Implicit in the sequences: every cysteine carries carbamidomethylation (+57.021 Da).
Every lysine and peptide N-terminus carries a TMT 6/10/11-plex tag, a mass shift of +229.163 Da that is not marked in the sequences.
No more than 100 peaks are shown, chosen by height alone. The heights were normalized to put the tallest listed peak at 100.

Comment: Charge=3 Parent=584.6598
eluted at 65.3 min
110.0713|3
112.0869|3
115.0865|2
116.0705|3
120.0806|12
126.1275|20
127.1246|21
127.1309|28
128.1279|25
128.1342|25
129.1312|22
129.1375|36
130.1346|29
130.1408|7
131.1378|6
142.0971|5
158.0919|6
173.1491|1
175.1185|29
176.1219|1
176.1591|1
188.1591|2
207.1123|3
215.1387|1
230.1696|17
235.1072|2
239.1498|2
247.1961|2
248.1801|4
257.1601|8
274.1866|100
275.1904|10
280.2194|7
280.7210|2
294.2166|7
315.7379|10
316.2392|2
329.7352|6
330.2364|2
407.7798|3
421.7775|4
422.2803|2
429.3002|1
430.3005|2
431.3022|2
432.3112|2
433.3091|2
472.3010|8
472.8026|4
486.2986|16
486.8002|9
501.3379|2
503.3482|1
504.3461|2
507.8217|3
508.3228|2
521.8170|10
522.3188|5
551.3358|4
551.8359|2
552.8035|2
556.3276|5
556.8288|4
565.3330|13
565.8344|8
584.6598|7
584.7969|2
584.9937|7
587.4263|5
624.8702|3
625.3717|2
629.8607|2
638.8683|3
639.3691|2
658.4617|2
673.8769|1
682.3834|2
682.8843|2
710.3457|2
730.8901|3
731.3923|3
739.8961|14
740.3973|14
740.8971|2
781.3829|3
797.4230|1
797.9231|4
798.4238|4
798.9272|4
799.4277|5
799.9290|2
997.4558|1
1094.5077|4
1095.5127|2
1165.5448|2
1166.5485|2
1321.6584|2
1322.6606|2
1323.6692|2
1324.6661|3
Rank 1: KAPSEASFSDVR, probability 99%
Molecular formula: C71[13C]8H128N18[15N]2O24
Monoisotopic mass: 1750.9619 Da
Error: -2.5 ppm
Matched intensity: 82%
Bonds covered: 11 of 11
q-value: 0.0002
Source protein: Conserved oligomeric Golgi complex subunit 3 (Cog3, Q8CI04)
Protein's organism: Mus musculus
Order not fixed by the main ion series: none
Annotated peaks: 175.12: y1, 274.19: y2, 710.35: y6, 781.38: y7, 997.46: y9, 1094.51: y10, 1165.54: y11, 587.43: b1, 294.22: b1(2+), 658.46: b2, 329.74: b2(2+), 421.78: b4(2+), 486.30: b5(2+), 521.82: b6(2+), 565.33: b7(2+), 638.87: b8(2+), 682.38: b9(2+), 739.90: b10(2+), 158.09: y1-17, 257.16: y2-17, 556.33: b7-18(2+), 629.86: b8-18(2+), 730.89: b10-18(2+), 584.66: parent(3+), 207.11: int SF-28, 235.11: int SF, 112.09: imm. R-17, 120.08: imm. F, 230.17: tag ion, 126.13: reporter ion, 127.12: reporter ion, 127.13: reporter ion, 128.13: reporter ion, 128.13: reporter ion, 129.13: reporter ion, 129.14: reporter ion, 130.13: reporter ion, 130.14: reporter ion, 131.14: reporter ion, 176.12: y1 M+1, 275.19: y2 M+1, 330.24: b2(2+) M+1, 422.28: b4(2+) M+1, 486.80: b5(2+) M+1, 522.32: b6(2+) M+1, 556.83: b7-18(2+) M+1, 565.83: b7(2+) M+1, 584.99: parent(3+) M+1, 639.37: b8(2+) M+1, 682.88: b9(2+) M+1, 731.39: b10-18(2+) M+1, 740.40: b10(2+) M+1, 740.90: b10(2+) M+2, 1095.51: y10 M+1, 1166.55: y11 M+1

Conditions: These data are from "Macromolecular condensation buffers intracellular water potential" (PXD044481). The sample comes from Mus musculus. Proteolytic enzyme: trypsin. Fragment spectra were generated by HCD and measured on Q Exactive.